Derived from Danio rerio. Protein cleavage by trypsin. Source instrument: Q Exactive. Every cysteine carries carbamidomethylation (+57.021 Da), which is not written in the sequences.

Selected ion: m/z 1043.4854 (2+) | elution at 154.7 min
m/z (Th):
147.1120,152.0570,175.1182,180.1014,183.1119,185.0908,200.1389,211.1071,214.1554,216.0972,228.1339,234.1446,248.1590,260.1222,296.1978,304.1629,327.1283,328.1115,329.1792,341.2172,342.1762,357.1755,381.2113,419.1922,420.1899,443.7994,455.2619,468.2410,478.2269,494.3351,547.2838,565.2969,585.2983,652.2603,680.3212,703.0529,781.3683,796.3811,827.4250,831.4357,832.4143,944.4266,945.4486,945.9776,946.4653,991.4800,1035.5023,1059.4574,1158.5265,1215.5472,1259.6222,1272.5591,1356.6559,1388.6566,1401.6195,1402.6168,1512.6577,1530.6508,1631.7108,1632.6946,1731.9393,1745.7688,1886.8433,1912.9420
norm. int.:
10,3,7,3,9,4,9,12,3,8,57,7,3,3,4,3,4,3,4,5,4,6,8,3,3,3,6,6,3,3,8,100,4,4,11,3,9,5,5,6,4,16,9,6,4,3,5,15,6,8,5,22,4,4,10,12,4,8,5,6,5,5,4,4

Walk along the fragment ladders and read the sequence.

Precursor at m/z 1043.4854 and 2+, hence neutral mass 2084.956 Da.

The y ions, taken from the C-terminus, build up from water plus a proton (19.018):
y1 147.1120: +128.0942 = K
y2 234.1446: +87.0326 = S
y3 381.2113: +147.0667 = F
y4 468.2410: +87.0297 = S
y5 565.2969: +97.0559 = P
y6 680.3212: +115.0243 = D
y7 781.3683: +101.0471 = T
y8 944.4266: +163.0583 = Y
y9 1059.4574: +115.0308 = D
y10 1158.5265: +99.0691 = V
y11 1215.5472: +57.0207 = G
y12 1272.5591: +57.0119 = G
y13 1401.6195: +129.0604 = E
y14 1530.6508: +129.0313 = E
y15 1631.7108: +101.0600 = T
y16 1745.7688: +114.0580 = N
From: last y ion; to: whole peptide (MH+); difference: 340.19 = unidentified residues

Stepping through the b ions from the N-terminus, beginning from a proton (1.007):
b2 228.1339: +227.1266 = tentatively A + R, or L/I + N, or Q + V, order unknown
b3 341.2172: +113.0833 = L/I
b4 455.2619: +114.0447 = N

That gives [227.1266 Da]LNTEEGGVDYTDPSFSK; these steps do not settle the rest. Mass does not tell L from I, so L stands for either.

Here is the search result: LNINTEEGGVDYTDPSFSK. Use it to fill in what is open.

The gap of 227.1266 is LN, calculated 227.127.
Its calculated mass is 2084.954 Da, and the precursor gives 2084.956.

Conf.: 0.99
Assigned peaks:
m/z 147.1120: y1
m/z 234.1446: y2
m/z 381.2113: y3
m/z 468.2410: y4
m/z 565.2969: y5
m/z 680.3212: y6
m/z 781.3683: y7
m/z 944.4266: y8
m/z 1059.4574: y9
m/z 1158.5265: y10
m/z 1215.5472: y11
m/z 1272.5591: y12
m/z 1401.6195: y13
m/z 1530.6508: y14
m/z 1631.7108: y15
m/z 1745.7688: y16
m/z 228.1339: b2
m/z 341.2172: b3
m/z 455.2619: b4
m/z 547.2838: y5-H2O
m/z 1512.6577: y14-H2O
m/z 211.1071: b2-NH3
m/z 796.3811: b7-H2O
m/z 200.1389: a2
m/z 185.0908: internal PS
m/z 216.0972: internal NT
m/z 329.1792: internal INT
m/z 342.1762: internal NIN
m/z 419.1922: internal PSFS
m/z 1402.6168: y13 isotope